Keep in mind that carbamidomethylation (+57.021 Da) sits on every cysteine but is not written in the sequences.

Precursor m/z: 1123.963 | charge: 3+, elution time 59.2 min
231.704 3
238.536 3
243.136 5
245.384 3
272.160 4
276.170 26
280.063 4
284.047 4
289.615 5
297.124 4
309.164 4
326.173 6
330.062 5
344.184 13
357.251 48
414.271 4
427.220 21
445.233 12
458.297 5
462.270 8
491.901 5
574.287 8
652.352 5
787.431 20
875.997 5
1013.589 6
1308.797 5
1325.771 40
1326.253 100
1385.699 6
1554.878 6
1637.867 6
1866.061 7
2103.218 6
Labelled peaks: 357.25 (y3+), 1325.77 (y27++), 276.17 (FK internal), 427.22 (b4-H2O+), 787.43 (y8+), 344.18 (b3+), 445.23 (b4+), 574.29 (b5-H2O+), 326.17 (b3-H2O+), 1013.59 (y10+), 243.14 (LE internal), 458.30 (y4+), 272.16 (GTL internal)
Plausible peptides:
#1 TLETFKPVNSGTLASLGRKDAVAIIGANSTPLK | toss-up

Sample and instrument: Cleavage enzyme: trypsin.